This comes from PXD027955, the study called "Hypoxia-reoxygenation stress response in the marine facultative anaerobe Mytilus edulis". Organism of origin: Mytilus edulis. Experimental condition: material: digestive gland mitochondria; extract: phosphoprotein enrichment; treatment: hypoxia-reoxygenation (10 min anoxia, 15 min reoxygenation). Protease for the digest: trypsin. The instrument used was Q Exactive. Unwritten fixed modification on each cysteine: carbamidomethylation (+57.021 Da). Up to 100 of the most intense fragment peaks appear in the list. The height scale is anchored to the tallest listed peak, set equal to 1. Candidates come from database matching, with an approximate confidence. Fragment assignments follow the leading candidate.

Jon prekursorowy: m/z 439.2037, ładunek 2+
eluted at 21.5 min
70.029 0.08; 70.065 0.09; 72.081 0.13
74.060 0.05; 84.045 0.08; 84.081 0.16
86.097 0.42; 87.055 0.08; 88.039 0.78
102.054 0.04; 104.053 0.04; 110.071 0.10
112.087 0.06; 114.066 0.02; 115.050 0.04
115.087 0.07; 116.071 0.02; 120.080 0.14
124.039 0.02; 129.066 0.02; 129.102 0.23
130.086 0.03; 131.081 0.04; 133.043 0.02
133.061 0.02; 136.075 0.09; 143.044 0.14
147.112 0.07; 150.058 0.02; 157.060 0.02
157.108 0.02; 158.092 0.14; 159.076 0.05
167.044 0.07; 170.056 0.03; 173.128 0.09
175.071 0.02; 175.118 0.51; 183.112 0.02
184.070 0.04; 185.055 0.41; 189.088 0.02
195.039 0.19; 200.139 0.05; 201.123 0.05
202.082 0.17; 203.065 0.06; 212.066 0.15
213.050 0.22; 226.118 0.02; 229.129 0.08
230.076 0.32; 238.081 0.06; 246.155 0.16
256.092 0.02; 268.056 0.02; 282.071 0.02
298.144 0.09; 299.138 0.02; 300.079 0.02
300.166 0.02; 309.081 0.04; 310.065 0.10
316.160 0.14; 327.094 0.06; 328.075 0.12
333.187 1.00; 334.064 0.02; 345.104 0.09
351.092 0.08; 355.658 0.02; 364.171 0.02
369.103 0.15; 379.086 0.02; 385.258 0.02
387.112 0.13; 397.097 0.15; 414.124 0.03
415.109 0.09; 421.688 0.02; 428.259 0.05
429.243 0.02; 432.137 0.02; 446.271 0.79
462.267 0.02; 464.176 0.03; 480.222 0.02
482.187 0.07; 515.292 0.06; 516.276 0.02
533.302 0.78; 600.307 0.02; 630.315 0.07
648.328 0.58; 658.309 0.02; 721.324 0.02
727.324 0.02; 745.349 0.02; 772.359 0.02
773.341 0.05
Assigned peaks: 175.118 y1 +R, 246.155 y2 +A, 333.187 y3 +S, 446.271 y4 +L, 533.302 y5 +S, 648.328 y6 +D, 230.076 b2 +DN, 345.104 b3 +D, 432.137 b4 +S, 157.108 y1-H2O, 158.092 y1-NH3, 229.129 y2-NH3, 316.160 y3-NH3, 428.259 y4-H2O, 429.243 y4-NH3, 515.292 y5-H2O, 516.276 y5-NH3, 630.315 y6-H2O, 745.349 y7-NH3, 212.066 b2-H2O, 213.050 b2-NH3, 327.094 b3-H2O, 328.075 b3-NH3, 414.124 b4-H2O, 415.109 b4-NH3, 88.039 a1, 202.082 a2, 131.081 int(SA-CO), 159.076 int(SA), 173.128 int(SL-CO), 175.071 int(DS-CO), 183.112 int(SL-H2O), 185.055 int(DS-H2O), 201.123 int(SL), 203.065 int(DS), 86.097 imm. L/I, 87.055 imm. N, 112.087 imm. R-NH3
Top candidate: DNDSLSAR (prob. 0.99)
Elemental formula: C33H56N12O16; Error: -1.0 ppm; Cleavages seen: 6 of 7; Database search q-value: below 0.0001; Source protein: Delta-1-pyrroline-5-carboxylate synthase (MEDL_37784, A0A8S3T1Z1); Location: 265-272; Observed mass: 876.393 Da; Order not fixed by the main ion series: D1-N2